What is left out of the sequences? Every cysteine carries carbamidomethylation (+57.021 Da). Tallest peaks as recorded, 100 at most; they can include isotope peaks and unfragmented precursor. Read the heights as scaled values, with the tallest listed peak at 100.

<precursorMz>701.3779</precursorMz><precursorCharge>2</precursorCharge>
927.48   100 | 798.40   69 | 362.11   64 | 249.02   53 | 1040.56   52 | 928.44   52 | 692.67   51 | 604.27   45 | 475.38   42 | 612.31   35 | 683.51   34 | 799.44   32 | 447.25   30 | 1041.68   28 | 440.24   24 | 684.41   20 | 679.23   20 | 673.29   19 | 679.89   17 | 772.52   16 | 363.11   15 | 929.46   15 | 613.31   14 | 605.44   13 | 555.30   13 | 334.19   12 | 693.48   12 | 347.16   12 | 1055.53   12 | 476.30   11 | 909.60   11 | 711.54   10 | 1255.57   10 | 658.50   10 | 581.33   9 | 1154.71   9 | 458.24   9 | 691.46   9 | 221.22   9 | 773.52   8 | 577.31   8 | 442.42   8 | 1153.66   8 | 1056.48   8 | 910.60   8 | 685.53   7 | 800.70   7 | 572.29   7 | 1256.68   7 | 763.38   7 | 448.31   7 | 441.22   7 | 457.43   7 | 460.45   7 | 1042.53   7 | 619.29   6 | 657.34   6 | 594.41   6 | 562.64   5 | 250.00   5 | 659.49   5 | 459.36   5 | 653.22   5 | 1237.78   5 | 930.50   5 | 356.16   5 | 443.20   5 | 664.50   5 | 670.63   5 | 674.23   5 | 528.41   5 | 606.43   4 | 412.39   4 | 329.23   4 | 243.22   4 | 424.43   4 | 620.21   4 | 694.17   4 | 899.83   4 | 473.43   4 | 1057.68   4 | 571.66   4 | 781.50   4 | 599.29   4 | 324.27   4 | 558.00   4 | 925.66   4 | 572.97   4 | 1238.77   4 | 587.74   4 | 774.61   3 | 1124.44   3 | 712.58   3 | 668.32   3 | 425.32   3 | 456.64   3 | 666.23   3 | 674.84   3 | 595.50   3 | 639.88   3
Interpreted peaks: 221.22 -> a2 | 243.22 -> y2-NH3 | 249.02 -> b2 | 329.23 -> y3-H2O | 334.19 -> a3 | 347.16 -> y3 | 356.16 -> y6^2 | 362.11 -> b3 | 363.11 -> b3 iso1 | 447.25 -> a4 | 458.24 -> b4-NH3 or y4-NH3 | 475.38 -> y4 or b4 | 577.31 -> y10^2 | 594.41 -> y5-H2O | 604.27 -> b5 | 605.44 -> b5 iso1 | 612.31 -> y5 | 613.31 -> y5 iso1 | 673.29 -> b6-H2O | 691.46 -> b6 | 692.67 -> prec-H2O^2 | 711.54 -> y6 | 712.58 -> y6 iso1 | 798.40 -> y7 | 799.44 -> y7 iso1 | 927.48 -> y8 | 928.44 -> y8 iso1 | 1040.56 -> y9 | 1041.68 -> y9 iso1 | 1055.53 -> b9 | 1056.48 -> b9 iso1 | 1124.44 -> b10-H2O | 1153.66 -> y10 | 1255.57 -> b11 | 1256.68 -> b11 iso1
Leading candidate: [Gln->pyro-Glu]-QHIIESVHQSLK - 99%
Chemical formula: C62H100N18O19 | Precursor mass error: +0.0 ppm | Intensity explained: 64% | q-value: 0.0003 | From protein: Putative oxidoreductase (HNR31_002723, A0A7V9Z8E4) | Location: 104-115 | Species: Thermaerobacillus caldiproteolyticus | Measured neutral mass: 1400.741 Da

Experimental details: Source species: Thermaerobacillus caldiproteolyticus. Experimental condition: strain: 1A02591; material: culture supernatant (secretome); medium: casein medium (0.3% casein, 0.2% yeast extract, artificial seawater, pH 7.5); time: 12 h growth at 55°C; extract: TCA/acetone precipitated proteins, trypsin digest; genome: JAEILW000000000. Digestion was done with trypsin. The spectra come from LTQ Orbitrap Elite, and fragmentation was by CID. Fragment tolerance: 0.5 m/z.